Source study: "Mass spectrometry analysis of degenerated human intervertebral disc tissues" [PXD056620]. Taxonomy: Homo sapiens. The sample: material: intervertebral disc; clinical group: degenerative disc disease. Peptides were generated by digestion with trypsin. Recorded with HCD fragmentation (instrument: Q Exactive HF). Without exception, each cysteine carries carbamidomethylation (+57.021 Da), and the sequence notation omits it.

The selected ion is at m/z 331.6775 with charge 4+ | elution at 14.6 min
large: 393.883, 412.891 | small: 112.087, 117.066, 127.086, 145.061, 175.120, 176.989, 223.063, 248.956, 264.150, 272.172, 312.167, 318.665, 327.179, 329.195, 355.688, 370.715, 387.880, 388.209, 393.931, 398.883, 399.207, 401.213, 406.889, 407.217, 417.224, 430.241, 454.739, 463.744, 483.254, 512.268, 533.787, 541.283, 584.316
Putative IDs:
1. SGPRGERGPTGPR | almost certain, 99%
PTMs: none | Mass error: +0.4 ppm | Matched intensity: 76% | Organism: Homo sapiens | Observed mass: 1322.681 Da
Interpreted peaks:
- 175.120: y1
- 272.172: y2
- 329.195: y3
- 430.241: y4
- 264.150: y5 2+
- 584.316: y6
- 370.715: y7 2+
- 463.744: y9 2+
- 393.883: y11 3+
- 412.891: y12 3+
- 145.061: b2
- 399.207: b8 2+
- 312.167: y3-NH3
- 454.739: y9-H2O 2+
- 117.066: a2
- 327.179: prec-H2O 4+
- 112.087: imm(R-NH3)